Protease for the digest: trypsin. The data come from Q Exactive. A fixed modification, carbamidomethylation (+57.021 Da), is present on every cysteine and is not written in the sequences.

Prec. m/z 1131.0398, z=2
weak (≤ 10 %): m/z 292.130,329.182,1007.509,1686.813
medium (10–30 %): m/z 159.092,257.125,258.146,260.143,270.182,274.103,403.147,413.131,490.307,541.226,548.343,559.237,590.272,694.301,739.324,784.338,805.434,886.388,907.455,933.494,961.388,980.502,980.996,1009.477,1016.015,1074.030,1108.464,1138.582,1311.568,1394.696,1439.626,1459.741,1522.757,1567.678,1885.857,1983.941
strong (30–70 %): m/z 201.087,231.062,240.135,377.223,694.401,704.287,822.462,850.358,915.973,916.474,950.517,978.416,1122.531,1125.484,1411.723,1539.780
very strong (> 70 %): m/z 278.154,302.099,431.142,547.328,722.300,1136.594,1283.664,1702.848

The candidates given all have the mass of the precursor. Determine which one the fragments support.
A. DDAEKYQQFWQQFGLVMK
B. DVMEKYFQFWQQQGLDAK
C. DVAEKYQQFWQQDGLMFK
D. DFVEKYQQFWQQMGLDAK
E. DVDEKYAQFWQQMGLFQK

The answer is A, DDAEKYQQFWQQFGLVMK. Matched b and y ions stand at 29 for A, 0 for B, 0 for C, 0 for D and 0 for E.

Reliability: 0.99
Identified fragments:
| m/z | ion |
|---|---|
| 278.154 | y2 |
| 722.300 | b6 |
| 431.142 | b4 |
| 302.099 | b3 |
| 547.328 | y5 |
| 1136.594 | y9 |
| 1283.664 | y10 |
| 1702.848 | y13 |
| 377.223 | y3 |
| 694.401 | y6 |
| 1539.780 | y12 |
| 1411.723 | y11 |
| 850.358 | b7 |
| 916.474 | y14 2+ iso1 |
| 240.135 | int(EK-H2O) |
| 950.517 | y8 |
| 822.462 | y7 |
| 1122.531 | parent-NH3 2+ |
| 704.287 | b6-H2O |
| 915.973 | y14 2+ |
| 231.062 | b2 |
| 1125.484 | b9 |
| 978.416 | b8 |
| 201.087 | int(AE) |
| 1522.757 | y12-NH3 |
| 559.237 | b5 |
| 1311.568 | b10 |
| 1016.015 | y16 2+ |
| 933.494 | y8-NH3 |
| 805.434 | y7-NH3 |
| 490.307 | y4 |
| 1394.696 | y11-NH3 |
| 1439.626 | b11 |
| 403.147 | a4 |
| 258.146 | int(EK) |
| 886.388 | b14 2+ |
| 980.996 | y15 2+ iso1 |
| 260.143 | y2-H2O |
| 274.103 | a3 |
| 590.272 | int(QQFW) |
| 1567.678 | b12 |
| 257.125 | int(QQ) |
| 270.182 | int(GLV) |
| 694.301 | a6 |
| 159.092 | W immonium |
| 784.338 | b12 2+ |
| 961.388 | b8-NH3 |
| 980.502 | y15 2+ |
| 413.131 | b4-H2O |
| 907.455 | y14-NH3 2+ |
| 1108.464 | b9-NH3 |
| 541.226 | b5-H2O |
| 1983.941 | b16 |
| 1007.509 | y16-NH3 2+ |
| 292.130 | int(YQ) |
| 329.182 | int(AEK) |